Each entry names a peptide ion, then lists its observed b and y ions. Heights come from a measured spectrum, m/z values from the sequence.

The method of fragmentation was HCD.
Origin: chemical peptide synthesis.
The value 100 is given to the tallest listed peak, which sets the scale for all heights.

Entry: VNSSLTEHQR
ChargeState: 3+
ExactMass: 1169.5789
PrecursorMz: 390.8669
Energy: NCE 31
data:
  175.119: 34  # y1
  214.119: 11  # b2
  220.622: 9  # y3++
  303.178: 21  # y2
  335.667: 22  # y5++
  392.209: 16  # y6++
  435.725: 12  # y7++
  440.236: 49  # y3
  479.241: 13  # y8++
  569.279: 45  # y4
  670.327: 100  # y5
  783.411: 31  # y6
  870.443: 27  # y7
  957.475: 4  # y8

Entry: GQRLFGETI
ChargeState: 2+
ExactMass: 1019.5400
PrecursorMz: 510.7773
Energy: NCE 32
data:
  132.102: 36  # y1
  186.087: 3  # b2
  233.150: 45  # y2
  342.188: 17  # b3
  394.706: 2  # b7++
  445.230: 3  # b8++
  455.272: 13  # b4
  602.341: 29  # b5
  659.362: 26  # b6
  788.405: 100  # b7
  835.467: 5  # y7
  889.453: 31  # b8

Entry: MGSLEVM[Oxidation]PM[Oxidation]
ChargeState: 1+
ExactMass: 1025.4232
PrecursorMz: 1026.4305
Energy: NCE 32
data:
  166.053: 12  # y1
  189.069: 1  # b2
  263.106: 100  # y2
  276.101: 8  # b3
  389.185: 4  # b4
  410.141: 25  # y3
  518.228: 13  # b5
  617.296: 9  # b6
  764.332: 4  # b7

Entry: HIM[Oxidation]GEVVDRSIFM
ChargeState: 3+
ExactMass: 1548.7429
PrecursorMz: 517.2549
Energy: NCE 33
data:
  150.058: 100  # y1
  251.150: 59  # b2
  292.628: 9  # b5++
  297.127: 40  # y2
  398.186: 8  # b3
  455.207: 11  # b4
  527.261: 15  # b9++
  570.777: 84  # b10++
  584.250: 48  # b5
  627.319: 94  # b11++
  653.344: 10  # y5
  683.318: 33  # b6
  700.853: 41  # b12++
  768.371: 46  # y6
  867.439: 37  # y7
  966.508: 9  # y8
  1140.547: 3  # b10